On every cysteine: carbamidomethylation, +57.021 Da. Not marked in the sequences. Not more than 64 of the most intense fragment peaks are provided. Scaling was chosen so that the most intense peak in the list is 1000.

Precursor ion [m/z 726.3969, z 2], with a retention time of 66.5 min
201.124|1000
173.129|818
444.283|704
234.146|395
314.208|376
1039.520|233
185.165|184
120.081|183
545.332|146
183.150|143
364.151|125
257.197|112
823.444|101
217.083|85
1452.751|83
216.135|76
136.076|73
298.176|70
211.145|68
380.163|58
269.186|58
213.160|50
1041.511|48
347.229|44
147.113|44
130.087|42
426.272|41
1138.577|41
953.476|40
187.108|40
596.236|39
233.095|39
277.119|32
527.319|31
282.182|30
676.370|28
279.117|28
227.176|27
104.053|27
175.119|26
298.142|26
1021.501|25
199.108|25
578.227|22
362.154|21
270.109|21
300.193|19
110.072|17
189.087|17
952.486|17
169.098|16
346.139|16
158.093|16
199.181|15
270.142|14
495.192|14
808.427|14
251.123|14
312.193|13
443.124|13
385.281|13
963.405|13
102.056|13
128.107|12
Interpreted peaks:
102.056  imm. E
104.053  imm. M
120.081  imm. F
130.087  y1-NH3
147.113  y1
169.098  internal VS-H2O
173.129  a2
183.150  internal PI-CO
185.165  internal LV-CO
187.108  internal VS
189.087  internal SE-CO
199.108  internal TP
199.181  internal LL-CO
201.124  b2
211.145  internal PI
213.160  internal LV
216.135  y2-H2O
217.083  internal SE
227.176  internal LL
233.095  internal MT
234.146  y2
251.123  internal FM-CO
277.119  internal EF
279.117  internal FM
282.182  internal LVS-H2O
298.176  internal PIS
300.193  internal LVS
312.193  internal TPI
314.208  b3
346.139  internal SEF-H2O
347.229  y3
362.154  internal FMT-H2O
364.151  internal SEF
380.163  internal FMT
426.272  y4-H2O
444.283  y4
495.192  internal SEFM
527.319  y5-H2O
545.332  y5
676.370  y6
823.444  y7
952.486  y8
1021.501  y9-H2O
1039.520  y9
1138.577  y10
Rank 1: SLLVSEFMTPISK, 99%
Precursor error: +3.5 ppm
Measured neutral mass: 1450.779 Da
Order taken from the database: S1-L2

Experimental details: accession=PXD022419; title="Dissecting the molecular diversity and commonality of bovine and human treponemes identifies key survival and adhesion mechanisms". Conditions of this sample: material: cell pellet. The digest was prepared with trypsin. The instrument was Q Exactive.